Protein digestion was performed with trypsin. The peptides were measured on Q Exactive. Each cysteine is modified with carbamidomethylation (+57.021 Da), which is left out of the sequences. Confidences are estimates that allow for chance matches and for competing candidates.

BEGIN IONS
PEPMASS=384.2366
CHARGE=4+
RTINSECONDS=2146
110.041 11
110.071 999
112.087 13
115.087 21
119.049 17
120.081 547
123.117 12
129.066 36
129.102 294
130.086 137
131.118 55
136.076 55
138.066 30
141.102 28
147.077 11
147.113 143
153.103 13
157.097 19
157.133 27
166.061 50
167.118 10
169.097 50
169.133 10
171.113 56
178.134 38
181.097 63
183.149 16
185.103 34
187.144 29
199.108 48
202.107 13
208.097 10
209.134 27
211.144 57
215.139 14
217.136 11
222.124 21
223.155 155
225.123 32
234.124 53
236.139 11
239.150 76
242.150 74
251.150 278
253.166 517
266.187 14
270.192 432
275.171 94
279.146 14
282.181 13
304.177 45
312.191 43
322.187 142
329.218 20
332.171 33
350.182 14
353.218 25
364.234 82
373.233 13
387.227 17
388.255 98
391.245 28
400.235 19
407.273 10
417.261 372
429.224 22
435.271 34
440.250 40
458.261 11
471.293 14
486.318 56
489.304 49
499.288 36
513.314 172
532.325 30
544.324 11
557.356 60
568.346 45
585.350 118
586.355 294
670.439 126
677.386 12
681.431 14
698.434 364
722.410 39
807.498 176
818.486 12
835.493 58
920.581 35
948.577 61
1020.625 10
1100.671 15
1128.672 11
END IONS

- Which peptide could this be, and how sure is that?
  LRFPALHLPTLQK (0.99)

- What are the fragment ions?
  y1 at 147.11, y2 at 275.17, y3 at 388.26, y4 at 489.30, y5 at 586.36, y9 at 1020.63, y10^3 at 373.23, b2 at 270.19, b3 at 417.26, b3^2 at 209.13, b5 at 585.35, b6 at 698.43, b7 at 835.49, b8 at 948.58, y1-H2O at 129.10, y1-NH3 at 130.09, y4-H2O at 471.29, y5-H2O at 568.35, y6-H2O at 681.43, y7-H2O at 818.49, b2-NH3 at 253.17, b3-NH3 at 400.24, b10-H2O at 1128.67, a5 at 557.36, a6 at 670.44, a7 at 807.50, a8 at 920.58, internal PA-CO at 141.10, internal PA at 169.10, internal PT-CO at 171.11, internal PT-H2O at 181.10, internal LP-CO at 183.15, internal TL-CO at 187.14, internal PT at 199.11, internal LP at 211.14, internal TL at 215.14, internal LH-CO at 223.16, internal LQ at 242.15, internal LH at 251.15, internal PAL at 282.18, internal RF at 304.18, internal LPT at 312.19, internal ALH at 322.19, internal LHL at 364.23, internal ALHL at 435.27, internal PTLQ at 440.25, internal PALHL at 532.33, immonium H at 110.07, immonium R-NH3 at 112.09, immonium F at 120.08

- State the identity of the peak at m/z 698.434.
  The peak at m/z 698.434 is assigned to b6, which represents the first 6 residues (LRFPAL), charge 1+.

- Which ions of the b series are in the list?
  b2, b3, b5, b6, b7 and b8.